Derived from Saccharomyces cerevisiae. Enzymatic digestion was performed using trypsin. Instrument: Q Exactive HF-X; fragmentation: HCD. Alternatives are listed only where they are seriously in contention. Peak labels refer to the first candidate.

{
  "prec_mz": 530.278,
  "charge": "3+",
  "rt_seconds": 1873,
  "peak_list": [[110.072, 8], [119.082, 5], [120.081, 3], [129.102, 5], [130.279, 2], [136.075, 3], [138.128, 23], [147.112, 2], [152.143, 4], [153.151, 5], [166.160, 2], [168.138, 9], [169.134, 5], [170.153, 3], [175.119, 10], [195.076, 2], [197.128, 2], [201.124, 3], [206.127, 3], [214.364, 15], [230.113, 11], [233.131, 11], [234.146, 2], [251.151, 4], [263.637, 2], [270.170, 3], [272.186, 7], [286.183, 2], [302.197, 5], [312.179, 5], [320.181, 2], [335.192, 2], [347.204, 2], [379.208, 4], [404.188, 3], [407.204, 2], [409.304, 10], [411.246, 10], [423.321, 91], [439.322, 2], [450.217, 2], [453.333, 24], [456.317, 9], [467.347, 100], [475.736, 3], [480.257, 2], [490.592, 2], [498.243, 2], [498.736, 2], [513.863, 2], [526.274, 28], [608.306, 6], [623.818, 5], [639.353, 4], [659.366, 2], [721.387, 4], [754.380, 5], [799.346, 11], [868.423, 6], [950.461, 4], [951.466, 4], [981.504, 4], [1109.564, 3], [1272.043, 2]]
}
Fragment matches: 526.274 -> y4, 230.113 -> b2, 411.246 -> y3, 175.119 -> y1, 110.072 -> immonium H, 608.306 -> b5, 868.423 -> y7, 312.179 -> y2, 754.380 -> y6, 623.818 -> y10(2+), 379.208 -> internal QIH, 639.353 -> y5, 721.387 -> b6, 981.504 -> y8, 951.466 -> b8 isotope, 950.461 -> b8, 206.127 -> y3(2+), 1109.564 -> y9, 475.736 -> b8(2+), 480.257 -> b4, 320.181 -> y5(2+), 263.637 -> y4(2+)
Possible sequences: {"TQIHQINDIDVHR": "almost certain"}
Modified residues: none
Elemental formula: C67H109N23O22
Calculated mass: 1587.8118 Da
Bonds covered: 11 of 12
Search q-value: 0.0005
From protein: DNA mismatch repair protein PMS1 (PMS1, P14242)